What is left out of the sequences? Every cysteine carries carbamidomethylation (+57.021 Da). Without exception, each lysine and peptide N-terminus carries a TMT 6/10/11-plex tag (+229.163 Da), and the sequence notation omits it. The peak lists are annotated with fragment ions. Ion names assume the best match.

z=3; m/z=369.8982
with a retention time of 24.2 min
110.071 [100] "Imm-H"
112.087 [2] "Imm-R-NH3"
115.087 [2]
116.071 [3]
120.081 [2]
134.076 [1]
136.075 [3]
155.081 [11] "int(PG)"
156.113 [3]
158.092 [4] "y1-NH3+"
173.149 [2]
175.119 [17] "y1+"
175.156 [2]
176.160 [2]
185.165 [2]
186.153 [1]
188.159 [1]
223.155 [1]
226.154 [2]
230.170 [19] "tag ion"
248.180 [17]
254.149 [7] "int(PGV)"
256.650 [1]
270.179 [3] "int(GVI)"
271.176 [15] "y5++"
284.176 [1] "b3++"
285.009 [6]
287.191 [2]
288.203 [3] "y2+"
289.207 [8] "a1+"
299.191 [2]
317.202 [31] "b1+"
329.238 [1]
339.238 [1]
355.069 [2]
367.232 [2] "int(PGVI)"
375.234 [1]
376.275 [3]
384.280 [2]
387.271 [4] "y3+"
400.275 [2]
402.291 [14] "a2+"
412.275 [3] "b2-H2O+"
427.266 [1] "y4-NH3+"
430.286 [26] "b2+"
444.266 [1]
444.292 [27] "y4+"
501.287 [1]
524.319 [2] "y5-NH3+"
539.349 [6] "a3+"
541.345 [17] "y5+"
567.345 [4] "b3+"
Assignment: SLHPGVIR - confident
PTMs: only the fixed ones
Chemical formula: C47[13C]4H87N14[15N]O12
Theoretical neutral mass: 1106.6763 Da
Matched intensity: 83%
Bonds covered: 7 of 7
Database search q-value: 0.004
Neutral mass: 1106.673 Da
Peptide ends: one end was not made by the enzyme
Residues the ladder does not order: none

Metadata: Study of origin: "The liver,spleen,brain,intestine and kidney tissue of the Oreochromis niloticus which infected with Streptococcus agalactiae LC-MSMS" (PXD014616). Derived from Oreochromis niloticus niloticus. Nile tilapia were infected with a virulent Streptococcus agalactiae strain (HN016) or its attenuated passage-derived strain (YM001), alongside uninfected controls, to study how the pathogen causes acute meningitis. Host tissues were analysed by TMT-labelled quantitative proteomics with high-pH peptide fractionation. Conditions of this sample: fraction: 10. The enzyme used for digestion was trypsin. MS/MS on Q Exactive, fragmentation by HCD.